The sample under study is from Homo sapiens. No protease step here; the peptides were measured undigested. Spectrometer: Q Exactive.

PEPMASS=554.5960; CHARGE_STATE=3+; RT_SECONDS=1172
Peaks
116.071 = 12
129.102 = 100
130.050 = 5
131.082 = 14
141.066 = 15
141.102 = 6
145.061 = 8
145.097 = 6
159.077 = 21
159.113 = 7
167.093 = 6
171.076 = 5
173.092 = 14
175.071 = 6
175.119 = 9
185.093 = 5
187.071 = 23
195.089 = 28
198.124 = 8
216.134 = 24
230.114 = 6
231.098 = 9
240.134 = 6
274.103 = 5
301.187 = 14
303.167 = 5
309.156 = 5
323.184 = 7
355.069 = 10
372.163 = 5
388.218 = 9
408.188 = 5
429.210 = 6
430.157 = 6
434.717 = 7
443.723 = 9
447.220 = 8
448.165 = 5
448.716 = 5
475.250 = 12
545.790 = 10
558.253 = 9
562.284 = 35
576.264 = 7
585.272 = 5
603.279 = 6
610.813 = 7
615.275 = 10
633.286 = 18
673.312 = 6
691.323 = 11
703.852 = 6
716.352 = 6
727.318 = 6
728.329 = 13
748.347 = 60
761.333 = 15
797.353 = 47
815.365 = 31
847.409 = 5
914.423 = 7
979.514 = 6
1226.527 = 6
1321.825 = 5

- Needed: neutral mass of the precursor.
  1660.766 Da, found by subtracting 1.00728 from the m/z and multiplying the difference by 3.

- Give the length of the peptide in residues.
  18 residues.

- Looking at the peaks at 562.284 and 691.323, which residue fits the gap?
  The interval measures 129.039 and matches glutamate (E), residue mass 129.043.

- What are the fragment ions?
  116.071 y1, 173.092 y2, 301.187 y3, 388.218 y4, 475.250 y5, 562.284 y6, 691.323 y7, 748.347 y8, 847.409 y9, 195.089 b2, 323.184 b3, 728.329 b8, 815.365 b9, 408.188 b9++, 914.423 b10, 673.312 y7-H2O, 797.353 b9-H2O, 448.716 b10-H2O++, 585.272 b13-H2O++, 167.093 a2, 145.061 int(SG), 159.077 int(GE-CO), 175.071 int(SS), 187.071 int(GE), 198.124 int(KS-H2O), 216.134 int(KS), 274.103 int(GES), 303.167 int(KSS)

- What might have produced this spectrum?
  GHKSSSSGSVGESSSKGP
How sure: 0.99

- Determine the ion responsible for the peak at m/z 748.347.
  The annotation at m/z 748.347 is y8, which stands for the last 8 residues (GESSSKGP), charge 1+.

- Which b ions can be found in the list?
  b2, b3, b8, b9 and b10.

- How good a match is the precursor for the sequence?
  The expected m/z is 554.5957, making the error +0.5 ppm.

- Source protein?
  Keratin, type I cytoskeletal 10 (KRT10, P13645), residues 565 to 582.